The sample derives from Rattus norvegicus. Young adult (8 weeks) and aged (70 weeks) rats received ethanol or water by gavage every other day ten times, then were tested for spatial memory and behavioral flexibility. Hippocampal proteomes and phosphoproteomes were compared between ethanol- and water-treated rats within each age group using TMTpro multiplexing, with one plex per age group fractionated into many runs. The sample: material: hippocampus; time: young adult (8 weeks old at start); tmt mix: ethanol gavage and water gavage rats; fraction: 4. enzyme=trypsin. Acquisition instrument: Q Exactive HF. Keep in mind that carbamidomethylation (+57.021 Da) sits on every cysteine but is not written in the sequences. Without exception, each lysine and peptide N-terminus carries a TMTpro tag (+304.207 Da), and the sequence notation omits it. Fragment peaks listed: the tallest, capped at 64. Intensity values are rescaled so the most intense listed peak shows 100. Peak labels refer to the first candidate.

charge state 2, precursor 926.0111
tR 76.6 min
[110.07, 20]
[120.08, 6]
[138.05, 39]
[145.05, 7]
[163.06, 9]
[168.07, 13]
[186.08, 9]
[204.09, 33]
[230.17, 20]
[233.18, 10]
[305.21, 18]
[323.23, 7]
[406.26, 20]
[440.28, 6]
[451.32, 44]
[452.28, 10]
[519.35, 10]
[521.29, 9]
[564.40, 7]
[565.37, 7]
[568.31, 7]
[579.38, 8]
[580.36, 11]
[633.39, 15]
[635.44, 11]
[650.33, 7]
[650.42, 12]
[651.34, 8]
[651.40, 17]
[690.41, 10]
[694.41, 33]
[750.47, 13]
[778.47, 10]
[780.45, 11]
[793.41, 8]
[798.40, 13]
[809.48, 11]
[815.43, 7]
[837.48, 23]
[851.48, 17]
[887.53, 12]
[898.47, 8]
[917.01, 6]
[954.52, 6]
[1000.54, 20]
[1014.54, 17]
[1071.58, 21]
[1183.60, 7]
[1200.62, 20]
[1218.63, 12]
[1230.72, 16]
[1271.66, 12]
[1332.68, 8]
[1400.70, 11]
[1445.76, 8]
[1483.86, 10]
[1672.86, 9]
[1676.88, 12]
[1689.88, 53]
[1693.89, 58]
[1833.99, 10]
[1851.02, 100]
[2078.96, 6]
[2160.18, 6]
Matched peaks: 1851.02 is p; 451.32 is y1; 837.48 is b5; 1071.58 is b7; 1200.62 is b8; 1000.54 is b6; 406.26 is b1; 305.21 is cleaved tag; 851.48 is y5; 1014.54 is y6; 651.40 is y3; 633.39 is b3; 1271.66 is b9; 1218.63 is y8; 1400.70 is b10; 780.45 is y4; 809.48 is a5; 580.36 is y2; 690.41 is b4; 519.35 is b2; 1332.68 is y9; 1445.76 is y10; 1183.60 is b8-NH3; 917.01 is p-H2O²⁺; 120.08 is immonium F
Proposed peptide: TLNGFYAEAEK
Confidence in the match: 0.99
Modified residues: only the fixed ones
Monoisotopic mass: 1850.0071 Da
Error: +0.3 ppm
Explained intensity: 45%
Taxon: Rattus norvegicus
Observed mass: 1850.008 Da
Order taken from the database: none